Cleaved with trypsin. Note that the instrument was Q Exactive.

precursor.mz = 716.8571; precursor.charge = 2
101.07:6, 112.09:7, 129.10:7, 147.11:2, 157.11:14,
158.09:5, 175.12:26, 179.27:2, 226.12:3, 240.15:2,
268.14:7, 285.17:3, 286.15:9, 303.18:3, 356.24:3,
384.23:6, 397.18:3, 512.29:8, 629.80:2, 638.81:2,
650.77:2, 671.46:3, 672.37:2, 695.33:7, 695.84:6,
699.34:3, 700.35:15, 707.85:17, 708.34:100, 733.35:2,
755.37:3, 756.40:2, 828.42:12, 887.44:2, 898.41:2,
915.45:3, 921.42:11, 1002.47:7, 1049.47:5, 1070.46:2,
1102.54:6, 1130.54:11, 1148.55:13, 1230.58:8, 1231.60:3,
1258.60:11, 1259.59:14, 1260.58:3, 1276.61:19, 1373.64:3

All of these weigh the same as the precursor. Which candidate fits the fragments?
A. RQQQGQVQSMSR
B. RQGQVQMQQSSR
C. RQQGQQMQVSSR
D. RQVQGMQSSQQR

Choose D, RQVQGMQSSQQR. Matching b and y ions: 7 for A, 8 for B, 7 for C and 18 for D.

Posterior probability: 99%
Annotated peaks: 175.12 y1; 303.18 y2; 733.35 y6; 921.42 y8; 1049.47 y9; 1148.55 y10; 1276.61 y11; 638.81 y11++; 285.17 b2; 384.23 b3; 512.29 b4; 700.35 b6; 828.42 b7; 915.45 b8; 1002.47 b9; 1130.54 b10; 1258.60 b11; 629.80 b11++; 157.11 y1-H2O; 158.09 y1-NH3; 286.15 y2-NH3; 1259.59 y11-NH3; 268.14 b2-NH3; 898.41 b8-NH3; 356.24 a3; 1102.54 a10; 707.85 precursor-H2O++; 708.34 precursor-NH3++; 101.07 imm(Q); 112.09 imm(R-NH3)